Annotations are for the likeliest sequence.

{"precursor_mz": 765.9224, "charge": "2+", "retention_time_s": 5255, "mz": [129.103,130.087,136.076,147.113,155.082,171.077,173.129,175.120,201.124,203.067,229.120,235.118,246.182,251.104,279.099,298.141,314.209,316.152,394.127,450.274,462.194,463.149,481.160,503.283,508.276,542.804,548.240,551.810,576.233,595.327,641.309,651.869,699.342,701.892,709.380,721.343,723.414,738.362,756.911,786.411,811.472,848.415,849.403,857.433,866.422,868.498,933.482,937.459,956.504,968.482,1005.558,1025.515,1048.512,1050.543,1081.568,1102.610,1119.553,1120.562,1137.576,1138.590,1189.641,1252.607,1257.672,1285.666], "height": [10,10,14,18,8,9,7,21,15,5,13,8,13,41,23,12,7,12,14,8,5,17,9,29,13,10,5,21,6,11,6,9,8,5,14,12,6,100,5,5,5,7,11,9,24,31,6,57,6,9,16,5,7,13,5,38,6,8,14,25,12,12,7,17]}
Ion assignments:
147.113: y1 +K
246.182: y2 +V
450.274: y4 +GF
811.472: y7 +TFL
868.498: y8 +G
1005.558: y9 +H
503.283: y9++
1102.610: y10 +P
551.810: y10++
1189.641: y11 +S
595.327: y11++
651.869: y12++ +L
709.380: y13++ +N[Deamidated]
229.120: b2 +LN[Deamidated]
968.482: b9
1081.568: b10 +L
1138.590: b11 +G
1285.666: b12 +F
129.103: y1-H2O
130.087: y1-NH3
542.804: y10-H2O++
508.276: b5-H2O
201.124: a2
314.209: a3
1257.672: a12
756.911: parent-H2O++
298.141: int. N[Deamidated]LS-H2O
316.152: int. N[Deamidated]LS
Possible identities:
#1 LN[Deamidated]LSPHGTFLGFVK 99%
PTMs: deamidation on N2
Monoisotopic mass: 1529.8242 Da
Explained intensity: 43%

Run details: Biological source: Homo sapiens. Cleaved with trypsin. MS2 spectra: HCD, acquired on Orbitrap Fusion Lumos.